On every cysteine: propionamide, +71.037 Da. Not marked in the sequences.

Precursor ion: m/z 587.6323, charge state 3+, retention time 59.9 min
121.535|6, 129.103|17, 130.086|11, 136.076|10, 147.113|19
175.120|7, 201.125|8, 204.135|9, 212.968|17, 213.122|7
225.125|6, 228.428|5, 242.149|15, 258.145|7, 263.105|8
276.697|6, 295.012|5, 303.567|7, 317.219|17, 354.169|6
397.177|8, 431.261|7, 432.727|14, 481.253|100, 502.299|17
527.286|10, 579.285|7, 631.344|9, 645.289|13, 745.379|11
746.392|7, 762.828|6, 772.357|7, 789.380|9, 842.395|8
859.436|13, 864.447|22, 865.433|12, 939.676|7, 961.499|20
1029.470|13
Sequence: IQEGVFDINNEANGIK
Conf.: near certain
Mods: none
Error: +0.6 ppm
Bond coverage: 10 of 15
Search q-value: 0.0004
Order not shown by the fragments: I1-Q2, E3-V5, F6-D7, G14-I15
Fragment matches:
mz,ion
129.103,y(1)-H2O
130.086,y(1)-NH3
147.113,y(1)
225.125,b(2)-NH3
242.149,b(2)
317.219,y(3)
354.169,b(3)-NH3
431.261,y(4)
502.299,y(5)
527.286,b(5)
631.344,y(6)
745.379,y(7)
772.357,b(7)-NH3
789.380,b(7)
842.395,y(8)-NH3
859.436,y(8)

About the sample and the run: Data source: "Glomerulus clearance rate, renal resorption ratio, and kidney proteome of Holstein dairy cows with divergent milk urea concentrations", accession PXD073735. Taxon: Bos taurus. Sample details: strain: German Holstein; material: kidney cortex and medulla; medium: total mixed ration, 15% crude protein. Digestion was done with trypsin. The peptides were measured on Q Exactive HF.